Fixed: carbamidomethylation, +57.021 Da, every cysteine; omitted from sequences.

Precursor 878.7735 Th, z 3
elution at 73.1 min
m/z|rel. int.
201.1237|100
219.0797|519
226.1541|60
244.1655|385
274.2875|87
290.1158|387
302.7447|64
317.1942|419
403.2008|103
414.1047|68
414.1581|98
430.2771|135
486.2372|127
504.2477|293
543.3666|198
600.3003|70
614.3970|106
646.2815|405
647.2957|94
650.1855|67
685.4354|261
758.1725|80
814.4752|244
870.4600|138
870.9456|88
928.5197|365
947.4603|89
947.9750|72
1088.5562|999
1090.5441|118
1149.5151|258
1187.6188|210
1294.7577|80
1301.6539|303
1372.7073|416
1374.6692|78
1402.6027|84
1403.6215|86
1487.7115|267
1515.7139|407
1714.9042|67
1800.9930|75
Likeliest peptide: M(ox)AALTPGFTGADIANVCNEAALIAAR
Match probability: 99%
Formula: C112H184N32O37S2; Matched intensity: 62%; Bond coverage: 16 of 25; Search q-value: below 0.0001; Protein match: AFG3 like matrix AAA peptidase subunit 2, isoform A (Afg3l2, Q8T4G5); Location: 527-552; Protein's organism: Drosophila melanogaster; Stretches of unproven order: M1-A2, P6-D12, A24-R26
Identified fragments: y10 = 1088.5562; b2 = 219.0797; y3 = 317.1942; y13 = 1372.7073; b3 = 290.1158; y9 = 928.5197; y12 = 1301.6539; b5 = 504.2477; y7 = 685.4354; b12 = 1149.5151; y8 = 814.4752; y11 = 1187.6188; y5 = 543.3666; y4 = 430.2771; b5-H2O = 486.2372; y6 = 614.3970; b4 = 403.2008

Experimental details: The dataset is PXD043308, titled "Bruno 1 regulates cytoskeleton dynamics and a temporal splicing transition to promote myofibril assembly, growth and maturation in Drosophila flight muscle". organism=Drosophila melanogaster. Sample details: material: flight muscle. Protease used: trypsin. Mass spectrometer: Q Exactive HF. Fragmentation method: HCD.